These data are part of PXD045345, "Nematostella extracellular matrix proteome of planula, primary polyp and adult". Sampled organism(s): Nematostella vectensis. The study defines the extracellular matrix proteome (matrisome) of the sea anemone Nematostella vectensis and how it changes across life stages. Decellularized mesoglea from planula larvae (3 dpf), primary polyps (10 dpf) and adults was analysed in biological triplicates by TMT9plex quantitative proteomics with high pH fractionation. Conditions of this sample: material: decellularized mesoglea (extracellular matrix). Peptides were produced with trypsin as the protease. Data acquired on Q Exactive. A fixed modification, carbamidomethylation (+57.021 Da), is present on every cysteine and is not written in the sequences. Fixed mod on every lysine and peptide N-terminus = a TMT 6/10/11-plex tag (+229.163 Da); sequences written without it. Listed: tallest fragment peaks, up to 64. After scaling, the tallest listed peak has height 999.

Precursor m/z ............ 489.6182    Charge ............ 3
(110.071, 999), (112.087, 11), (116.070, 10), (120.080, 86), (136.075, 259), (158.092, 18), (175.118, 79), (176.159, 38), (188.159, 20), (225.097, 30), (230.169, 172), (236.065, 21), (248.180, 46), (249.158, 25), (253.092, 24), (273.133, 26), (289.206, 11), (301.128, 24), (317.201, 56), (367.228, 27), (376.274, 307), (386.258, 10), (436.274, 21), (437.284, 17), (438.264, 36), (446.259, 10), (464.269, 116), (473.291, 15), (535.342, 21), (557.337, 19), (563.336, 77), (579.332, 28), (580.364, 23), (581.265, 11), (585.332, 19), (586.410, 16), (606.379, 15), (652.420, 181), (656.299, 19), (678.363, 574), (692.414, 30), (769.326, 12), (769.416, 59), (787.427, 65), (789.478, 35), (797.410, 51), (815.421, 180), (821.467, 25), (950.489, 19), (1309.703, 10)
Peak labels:
376.274 y1
652.420 y3
789.478 y4
317.201 b1
464.269 b2
563.336 b3
678.363 b4
815.421 b5
446.259 b2-H2O
797.410 b5-H2O
289.206 a1
436.274 a2
535.342 a3
787.427 a5
225.097 int DH-CO
253.092 int DH
273.133 int HY-CO
301.128 int HY
110.071 immonium H
120.080 immonium F
136.075 immonium Y
230.169 whole tag
Proposed sequence: SFVDHYIK - 99%
PTMs: only the fixed ones | Formula: C64[13C]8H109N13[15N]2O17 | Monoisotopic mass: 1465.8335 Da | Cleavages seen: 6 of 7 | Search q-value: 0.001 | Protein: ABC1 atypical kinase-like domain-containing protein (NEMVEDRAFT_v1g110027, A7S9I4) | Location: 321-328 | Protein's organism: Nematostella vectensis